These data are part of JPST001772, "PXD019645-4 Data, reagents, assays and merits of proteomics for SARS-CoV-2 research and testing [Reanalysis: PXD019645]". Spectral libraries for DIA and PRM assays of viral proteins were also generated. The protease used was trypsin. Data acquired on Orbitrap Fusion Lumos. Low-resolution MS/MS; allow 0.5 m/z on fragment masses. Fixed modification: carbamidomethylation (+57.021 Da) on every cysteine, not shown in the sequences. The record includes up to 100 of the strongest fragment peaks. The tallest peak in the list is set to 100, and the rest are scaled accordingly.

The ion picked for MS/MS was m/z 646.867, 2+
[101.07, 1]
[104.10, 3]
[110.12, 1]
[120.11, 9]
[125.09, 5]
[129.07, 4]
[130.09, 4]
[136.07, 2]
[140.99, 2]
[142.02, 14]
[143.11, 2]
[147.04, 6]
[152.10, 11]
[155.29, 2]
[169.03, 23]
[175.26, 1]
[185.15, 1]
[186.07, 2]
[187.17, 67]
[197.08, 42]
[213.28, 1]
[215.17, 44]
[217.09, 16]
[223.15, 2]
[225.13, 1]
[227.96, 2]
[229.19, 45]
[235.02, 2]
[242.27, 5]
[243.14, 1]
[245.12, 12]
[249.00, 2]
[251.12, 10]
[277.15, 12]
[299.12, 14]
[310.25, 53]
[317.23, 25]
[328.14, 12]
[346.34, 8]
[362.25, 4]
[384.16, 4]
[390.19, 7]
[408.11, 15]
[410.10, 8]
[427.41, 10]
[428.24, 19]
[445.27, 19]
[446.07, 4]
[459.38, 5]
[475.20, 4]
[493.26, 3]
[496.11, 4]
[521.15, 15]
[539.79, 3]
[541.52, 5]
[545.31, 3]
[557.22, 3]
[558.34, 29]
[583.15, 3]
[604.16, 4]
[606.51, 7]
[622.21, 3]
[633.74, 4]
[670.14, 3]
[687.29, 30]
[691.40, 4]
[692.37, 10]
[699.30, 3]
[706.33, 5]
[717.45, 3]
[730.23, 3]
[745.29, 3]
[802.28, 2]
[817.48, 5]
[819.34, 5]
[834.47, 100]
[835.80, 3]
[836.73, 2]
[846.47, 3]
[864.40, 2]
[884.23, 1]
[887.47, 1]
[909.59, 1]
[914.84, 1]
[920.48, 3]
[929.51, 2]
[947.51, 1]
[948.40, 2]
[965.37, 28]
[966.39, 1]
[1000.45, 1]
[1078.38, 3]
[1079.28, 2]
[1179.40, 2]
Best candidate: LTLMFEIQGLK
Conf.: almost certain
Formula: C60H101N13O16S | Monoisotopic mass: 1291.7210 Da | Share of listed intensity explained: 59% | Stretches of unproven order: L1-T2, G9-L10
Assigned peaks: 147.04 (y(1)), 317.23 (y(3)), 445.27 (y(4)), 558.34 (y(5)), 687.29 (y(6)), 834.47 (y(7)), 965.37 (y(8)), 539.79 (y(9)^2), 215.17 (b(2)), 328.14 (b(3)), 459.38 (b(4)), 129.07 (y(1)-18), 242.27 (y(2)-18), 299.12 (y(3)-18), 428.24 (y(4)-17), 817.48 (y(7)-17), 947.51 (y(8)-18), 197.08 (b(2)-18), 310.25 (b(3)-18), 717.45 (b(6)-18), 187.17 (a(2)), 104.10 (Imm-M), 120.11 (Imm-F), 446.07 (y(4) M+1), 966.39 (y(8) M+1)